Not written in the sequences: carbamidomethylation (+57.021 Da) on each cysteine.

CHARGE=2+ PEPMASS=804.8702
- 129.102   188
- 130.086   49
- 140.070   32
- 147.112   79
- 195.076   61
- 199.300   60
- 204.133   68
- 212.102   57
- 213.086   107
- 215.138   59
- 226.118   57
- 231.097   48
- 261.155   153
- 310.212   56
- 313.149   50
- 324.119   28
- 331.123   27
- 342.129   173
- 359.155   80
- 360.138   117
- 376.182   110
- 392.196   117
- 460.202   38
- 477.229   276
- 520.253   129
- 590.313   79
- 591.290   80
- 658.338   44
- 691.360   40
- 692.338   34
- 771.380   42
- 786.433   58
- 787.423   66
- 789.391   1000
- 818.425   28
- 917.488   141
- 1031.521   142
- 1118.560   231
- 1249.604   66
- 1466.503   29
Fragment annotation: y1 +K = 147.112; y2 +G = 204.133; y3 +G = 261.155; y4 +M = 392.196; y6 +GA = 520.253; y7 +A = 591.290; y8 +T = 692.338; y9 +P = 789.391; y10 +K = 917.488; y11 +N = 1031.521; y12 +S = 1118.560; y13 +M = 1249.604; b2 +ET = 231.097; b3 +E = 360.138; y1-H2O = 129.102; y1-NH3 = 130.086; y9-H2O = 771.380; b2-H2O = 213.086; b3-H2O = 342.129
Putative IDs:
- ETEMSNKPTAGAMGGK | secure
Chemical formula: C64H109N19O25S2
Theoretical neutral mass: 1607.7283 Da
Mass error: -1.5 ppm
Bonds covered: 13 of 15
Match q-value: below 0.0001
From protein: Putative crp1/csrp1/crip1 (G4VJG3)
Species: Schistosoma mansoni
Measured neutral mass: 1607.726 Da

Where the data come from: Species of origin: Schistosoma mansoni. Proteins were digested with trypsin. Acquisition instrument: Q Exactive HF.